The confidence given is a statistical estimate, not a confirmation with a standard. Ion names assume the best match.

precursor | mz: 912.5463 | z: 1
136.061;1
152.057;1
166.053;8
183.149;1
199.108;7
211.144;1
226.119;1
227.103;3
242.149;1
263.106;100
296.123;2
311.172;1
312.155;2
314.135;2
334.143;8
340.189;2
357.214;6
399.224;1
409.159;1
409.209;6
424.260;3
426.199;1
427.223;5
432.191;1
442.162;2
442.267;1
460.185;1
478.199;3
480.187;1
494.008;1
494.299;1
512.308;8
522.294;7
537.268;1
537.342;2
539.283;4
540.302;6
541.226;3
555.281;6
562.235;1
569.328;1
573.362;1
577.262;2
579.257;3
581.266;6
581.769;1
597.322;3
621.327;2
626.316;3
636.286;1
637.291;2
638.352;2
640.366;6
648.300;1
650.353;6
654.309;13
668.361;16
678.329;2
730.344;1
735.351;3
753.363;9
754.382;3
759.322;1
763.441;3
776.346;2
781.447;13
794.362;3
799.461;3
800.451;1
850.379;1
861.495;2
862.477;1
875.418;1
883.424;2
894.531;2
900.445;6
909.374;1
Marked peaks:
a(2) 183.149
b(2) 211.144
internal IGA 242.149
internal PES-H2O 296.123
internal PES 314.135
b(3) 340.189
a(4) 399.224
b(4)-H2O 409.209
b(4) 427.223
a(5) 512.308
b(5)-H2O 522.294
b(5) 540.302
internal PESIGA 555.281
a(6) 569.328
y(6) 573.362
b(6) 597.322
a(7) 640.366
b(7)-H2O 650.353
b(7) 668.361
b(8)-H2O 763.441
b(8) 781.447
y(8) 799.461
precursor-H2O 894.531
Interpretation: LPESIGALL
Conf.: probable, 90%
Also possible: PLESQLIL, outside chance, 5%
Different peptides fit this precursor.
Modifications: none
Molecular formula: C42H73N9O13
Monoisotopic mass: 911.5328 Da
Mass error: +6.8 ppm
Share of listed intensity explained: 30%
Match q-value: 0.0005
Source protein: Leucine-rich repeat-containing protein 1 (LRRC1, Q9BTT6)
Taxon: Homo sapiens
Neutral mass: 911.539 Da

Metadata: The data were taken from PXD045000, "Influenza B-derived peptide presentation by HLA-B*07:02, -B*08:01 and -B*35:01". Origin (species): Homo sapiens. Which protease was used? None; the peptides were measured undigested. MS instrument: Q Exactive.